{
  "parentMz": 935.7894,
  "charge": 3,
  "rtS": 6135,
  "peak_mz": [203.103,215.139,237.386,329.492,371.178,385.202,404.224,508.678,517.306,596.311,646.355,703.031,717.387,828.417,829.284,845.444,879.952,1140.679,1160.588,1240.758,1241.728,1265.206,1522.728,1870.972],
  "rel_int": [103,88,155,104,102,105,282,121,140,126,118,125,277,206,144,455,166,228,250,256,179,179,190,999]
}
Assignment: ELAVQSANSTNSQSDLDSIQAEITQR
How sure: toss-up
What each peak is: a2 = 215.139, y3 = 404.224, y4 = 517.306, y5 = 646.355, y6 = 717.387, y7-NH3 = 828.417, y7 = 845.444, y10 = 1160.588

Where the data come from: The sample derives from Salmonella enterica subsp. enterica serovar Typhimurium str. 14028S. Sample details: strain: 14028s (NCTC 12023); genotype: wild type; material: whole cell lysate; treatment: growth temperature 20 °C; medium: LB medium. The digest was prepared with trypsin. Instrument used: Q Exactive.